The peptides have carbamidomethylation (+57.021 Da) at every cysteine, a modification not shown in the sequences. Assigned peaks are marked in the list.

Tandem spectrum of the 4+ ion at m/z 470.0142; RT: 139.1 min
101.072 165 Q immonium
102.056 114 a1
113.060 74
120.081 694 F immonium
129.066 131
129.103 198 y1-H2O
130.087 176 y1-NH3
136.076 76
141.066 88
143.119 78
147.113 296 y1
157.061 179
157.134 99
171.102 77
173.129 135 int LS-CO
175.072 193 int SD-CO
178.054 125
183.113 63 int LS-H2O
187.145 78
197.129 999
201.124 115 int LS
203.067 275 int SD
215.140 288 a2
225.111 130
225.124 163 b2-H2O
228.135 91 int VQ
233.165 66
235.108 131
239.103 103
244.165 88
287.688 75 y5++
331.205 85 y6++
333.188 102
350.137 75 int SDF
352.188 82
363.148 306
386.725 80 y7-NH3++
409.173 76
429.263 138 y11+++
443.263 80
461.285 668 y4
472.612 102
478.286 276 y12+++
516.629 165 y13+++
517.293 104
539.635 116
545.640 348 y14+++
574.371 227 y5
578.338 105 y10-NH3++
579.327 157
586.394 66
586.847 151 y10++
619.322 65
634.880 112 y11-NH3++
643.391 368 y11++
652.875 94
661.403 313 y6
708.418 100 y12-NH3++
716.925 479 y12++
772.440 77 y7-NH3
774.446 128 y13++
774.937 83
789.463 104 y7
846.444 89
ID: ELSDFLRVQQSLGTRK
Posterior probability: 99%
Lower-ranked matches: -
Mass error: +5.9 ppm
Bonds covered: 10 of 15
Species: Homo sapiens
Stretches of unproven order: E1-L2, R7-Q9, G13-R15

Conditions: Derived from Homo sapiens. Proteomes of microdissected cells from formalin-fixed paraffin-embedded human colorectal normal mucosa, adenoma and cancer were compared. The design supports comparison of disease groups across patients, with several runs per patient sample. Sample details: material: colorectal tissue, microdissected cells (FFPE); clinical group: cancer. The peptides result from digestion with trypsin. Acquired with HCD fragmentation.